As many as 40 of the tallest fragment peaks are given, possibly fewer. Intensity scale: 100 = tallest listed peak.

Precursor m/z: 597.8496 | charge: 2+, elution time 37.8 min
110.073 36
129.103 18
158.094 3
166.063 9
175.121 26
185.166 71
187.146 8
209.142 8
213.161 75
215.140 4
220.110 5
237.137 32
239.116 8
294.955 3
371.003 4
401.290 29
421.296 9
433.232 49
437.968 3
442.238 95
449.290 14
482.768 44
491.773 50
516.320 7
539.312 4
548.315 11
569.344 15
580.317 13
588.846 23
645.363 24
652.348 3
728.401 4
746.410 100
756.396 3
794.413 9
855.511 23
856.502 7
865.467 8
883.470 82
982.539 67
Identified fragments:
  175.121 y1 +R
  401.290 y3 +II
  516.320 y4 +D
  645.363 y5 +E
  746.410 y6 +T
  883.470 y7 +H
  442.238 y7²⁺
  982.539 y8 +V
  491.773 y8²⁺
  548.315 y9²⁺ +I
  213.161 b2 +VI
  449.290 b4 +VH
  794.413 b7 +TED
  158.094 y1-NH3
  728.401 y6-H2O
  865.467 y7-H2O
  433.232 y7-H2O²⁺
  482.768 y8-H2O²⁺
  539.312 y9-H2O²⁺
  185.166 a2
  421.296 a4
  588.846 p-H2O²⁺
  209.142 int VH-CO
  237.137 int VH
  239.116 int HT
  110.073 Imm-H
Candidate peptides:
- VIVHTEDIIR (confident, 99%)
Modified residues: none
Elemental formula: C53H91N15O16
Precursor error: +6.5 ppm
Protein match: Exocyst complex component 6 (EXOC6, Q8TAG9)
Protein positions: 108-117
Taxon: Homo sapiens
Order not shown by the fragments: none

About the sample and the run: Biological source: Homo sapiens. Fragmented by HCD.